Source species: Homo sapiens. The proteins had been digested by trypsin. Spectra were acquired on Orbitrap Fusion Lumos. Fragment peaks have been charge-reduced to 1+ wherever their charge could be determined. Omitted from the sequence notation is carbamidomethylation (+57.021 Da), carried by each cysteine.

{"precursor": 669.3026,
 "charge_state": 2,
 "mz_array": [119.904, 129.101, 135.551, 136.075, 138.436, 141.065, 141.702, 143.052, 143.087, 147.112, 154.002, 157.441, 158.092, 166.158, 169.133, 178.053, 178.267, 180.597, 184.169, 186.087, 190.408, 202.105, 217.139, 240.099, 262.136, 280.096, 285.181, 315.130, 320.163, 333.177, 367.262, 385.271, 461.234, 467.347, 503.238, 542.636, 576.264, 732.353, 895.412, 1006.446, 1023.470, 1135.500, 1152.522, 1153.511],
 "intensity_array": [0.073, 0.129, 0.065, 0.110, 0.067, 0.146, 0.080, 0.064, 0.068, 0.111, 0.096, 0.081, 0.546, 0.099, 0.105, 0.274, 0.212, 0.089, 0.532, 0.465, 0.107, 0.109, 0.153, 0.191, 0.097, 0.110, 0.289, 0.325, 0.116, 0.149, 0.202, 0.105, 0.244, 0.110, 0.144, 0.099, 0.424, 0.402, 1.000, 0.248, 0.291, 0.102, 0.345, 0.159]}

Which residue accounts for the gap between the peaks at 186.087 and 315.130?
The separation is 129.043, consistent with glutamate (E) at residue mass 129.043.

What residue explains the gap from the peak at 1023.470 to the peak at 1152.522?
gap=129.052; residue=glutamate (E); residue mass=129.043

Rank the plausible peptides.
{"NAEQYK(+27.99)DQADK": "very likely"}

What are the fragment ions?
y(1)-H2O (129.101), Imm-Y (136.075), y(1) (147.112), a(2) (158.092), b(2) (186.087), y(2) (262.136), b(3) (315.130), y(3) (333.177), y(4) (461.234), y(8)-H2O++ (503.238), y(5) (576.264), y(6) (732.353), y(7) (895.412), y(8)-NH3 (1006.446), y(8) (1023.470), y(9)-NH3 (1135.500), y(9) (1152.522)

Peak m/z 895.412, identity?
Ion y(7) is the peak at m/z 895.412: the last 7 residues (YKDQADK), charge 1+.

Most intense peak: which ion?
m/z 895.412 is y(7): the last 7 residues (YKDQADK), charge 1+.

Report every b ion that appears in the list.
b2 and b3.